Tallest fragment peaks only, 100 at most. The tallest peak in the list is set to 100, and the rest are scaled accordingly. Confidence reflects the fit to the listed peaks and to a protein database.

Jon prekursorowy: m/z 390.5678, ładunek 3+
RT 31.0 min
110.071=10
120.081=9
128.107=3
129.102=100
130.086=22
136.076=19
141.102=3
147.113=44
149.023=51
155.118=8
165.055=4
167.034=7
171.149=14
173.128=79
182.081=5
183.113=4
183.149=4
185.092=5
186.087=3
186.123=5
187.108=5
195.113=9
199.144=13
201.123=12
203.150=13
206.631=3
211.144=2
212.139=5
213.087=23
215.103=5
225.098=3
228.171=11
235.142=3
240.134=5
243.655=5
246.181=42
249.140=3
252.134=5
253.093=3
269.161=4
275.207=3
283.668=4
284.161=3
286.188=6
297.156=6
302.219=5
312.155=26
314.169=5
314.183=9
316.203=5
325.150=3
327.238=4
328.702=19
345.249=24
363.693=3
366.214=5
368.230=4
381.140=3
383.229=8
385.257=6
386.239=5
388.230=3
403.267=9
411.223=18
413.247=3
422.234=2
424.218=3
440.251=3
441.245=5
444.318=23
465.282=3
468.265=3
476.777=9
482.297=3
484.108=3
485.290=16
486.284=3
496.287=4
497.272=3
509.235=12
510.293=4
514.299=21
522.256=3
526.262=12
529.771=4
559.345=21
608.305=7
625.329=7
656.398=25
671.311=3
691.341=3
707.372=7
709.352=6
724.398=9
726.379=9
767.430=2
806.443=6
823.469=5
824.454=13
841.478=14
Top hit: TVKGQPDVVVK
Probability: 99%
Modified residues: none
Precursor mass error: -0.0 ppm
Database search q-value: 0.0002
Peak identities:
m/z 147.113: y1
m/z 246.181: y2
m/z 345.249: y3
m/z 173.128: y3++
m/z 444.318: y4
m/z 559.345: y5
m/z 656.398: y6
m/z 328.702: y6++
m/z 841.478: y8
m/z 485.290: y9++
m/z 201.123: b2
m/z 386.239: b4
m/z 514.299: b5
m/z 726.379: b7
m/z 363.693: b7++
m/z 129.102: y1-H2O
m/z 130.086: y1-NH3
m/z 228.171: y2-H2O
m/z 327.238: y3-H2O
m/z 767.430: y7-NH3
m/z 823.469: y8-H2O
m/z 824.454: y8-NH3
m/z 476.777: y9-NH3++
m/z 183.113: b2-H2O
m/z 368.230: b4-H2O
m/z 496.287: b5-H2O
m/z 497.272: b5-NH3
m/z 249.140: b5-NH3++
m/z 709.352: b7-NH3
m/z 171.149: internal-VV-CO
m/z 185.092: internal-PD-CO
m/z 186.087: internal-GQ
m/z 186.123: internal-KG
m/z 187.108: internal-DV-CO
m/z 199.144: internal-VV
m/z 213.087: internal-PD
m/z 215.103: internal-DV
m/z 312.155: internal-PDV
m/z 314.169: internal-DVV
m/z 314.183: internal-KGQ
m/z 411.223: internal-PDVV
m/z 510.293: internal-PDVVV

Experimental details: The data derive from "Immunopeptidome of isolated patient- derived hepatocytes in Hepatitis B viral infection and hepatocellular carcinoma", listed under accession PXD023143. Derived from Homo sapiens. Sample conditions: extract: HLA-I bound peptides (immunoprecipitation). The peptides were measured without protease digestion. MS/MS on Orbitrap Fusion Lumos, fragmentation by HCD.